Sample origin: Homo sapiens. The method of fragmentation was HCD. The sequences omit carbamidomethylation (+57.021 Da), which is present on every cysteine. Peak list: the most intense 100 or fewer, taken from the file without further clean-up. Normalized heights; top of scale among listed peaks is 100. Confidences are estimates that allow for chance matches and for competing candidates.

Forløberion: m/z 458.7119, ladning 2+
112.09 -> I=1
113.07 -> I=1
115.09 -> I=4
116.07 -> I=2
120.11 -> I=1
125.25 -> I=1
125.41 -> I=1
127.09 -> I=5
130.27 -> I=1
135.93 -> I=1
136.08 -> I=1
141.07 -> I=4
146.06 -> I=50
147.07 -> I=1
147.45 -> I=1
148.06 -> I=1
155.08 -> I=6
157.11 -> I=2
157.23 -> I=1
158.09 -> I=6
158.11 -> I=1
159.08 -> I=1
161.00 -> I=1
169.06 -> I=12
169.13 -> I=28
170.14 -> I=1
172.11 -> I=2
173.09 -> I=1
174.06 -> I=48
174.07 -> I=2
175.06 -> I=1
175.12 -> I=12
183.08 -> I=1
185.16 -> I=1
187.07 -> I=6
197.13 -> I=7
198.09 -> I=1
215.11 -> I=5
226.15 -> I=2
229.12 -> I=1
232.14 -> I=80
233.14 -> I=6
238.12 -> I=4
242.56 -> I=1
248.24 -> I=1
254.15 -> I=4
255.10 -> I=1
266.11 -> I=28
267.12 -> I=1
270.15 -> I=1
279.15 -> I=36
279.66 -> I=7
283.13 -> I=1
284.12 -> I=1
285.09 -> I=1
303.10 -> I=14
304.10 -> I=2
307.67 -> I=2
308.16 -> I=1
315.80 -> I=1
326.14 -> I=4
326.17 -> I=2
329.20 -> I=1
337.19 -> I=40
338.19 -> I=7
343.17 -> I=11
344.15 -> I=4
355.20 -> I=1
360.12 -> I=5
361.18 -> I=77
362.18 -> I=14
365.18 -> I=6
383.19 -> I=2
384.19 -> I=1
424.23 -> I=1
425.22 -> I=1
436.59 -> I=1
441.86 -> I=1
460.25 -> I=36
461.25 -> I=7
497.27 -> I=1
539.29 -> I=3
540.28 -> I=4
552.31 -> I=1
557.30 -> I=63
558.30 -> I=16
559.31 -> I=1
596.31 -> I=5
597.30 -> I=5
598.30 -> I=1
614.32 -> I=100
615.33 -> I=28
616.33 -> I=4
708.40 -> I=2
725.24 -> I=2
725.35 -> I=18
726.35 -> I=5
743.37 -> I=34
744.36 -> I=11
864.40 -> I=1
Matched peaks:
175.12 y1 +R
232.14 y2 +G
361.18 y3 +E
557.30 y5 +PV
279.15 y5^2
614.32 y6 +G
307.67 y6^2
743.37 y7 +E
174.06 b1 +[Acetyl]-M
303.10 b2 +E
360.12 b3 +G
157.11 y1-H2O
158.09 y1-NH3
215.11 y2-NH3
343.17 y3-H2O
344.15 y3-NH3
539.29 y5-H2O
540.28 y5-NH3
270.15 y5-H2O^2
596.31 y6-H2O
597.30 y6-NH3
725.35 y7-H2O
285.09 b2-H2O
146.06 a1
127.09 int. GP-CO
155.08 int. GP
159.08 int. EG-CO
169.06 int. EG-H2O
169.13 int. PV-CO
187.07 int. EG
197.13 int. PV
229.12 int. VE
254.15 int. GPV
266.11 int. EGP-H2O
284.12 int. EGP
383.19 int. EGPV
112.09 immonium R-NH3
147.07 a1+i
170.14 int. PV-CO+i
175.06 b1+i
233.14 y2+i
267.12 int. EGP-H2O+i
279.66 y5^2+i
304.10 b2+i
362.18 y3+i
558.30 y5+i
559.31 y5+2i
598.30 y6-NH3+i
615.33 y6+i
616.33 y6+2i
726.35 y7-H2O+i
744.36 y7+i
Possible sequences: {"[Acetyl]-MEGPVEGR": "very strong, 99%"}
Modified residues: acetylation on the N-terminus | Theoretical neutral mass: 915.4120 Da | Precursor mass error: -3.0 ppm | Protein match: Receptor-type tyrosine-protein phosphatase-like N (PTPRN, Q16849) | Position in protein: 389-396 | Species: Homo sapiens | Observed mass: 915.409 Da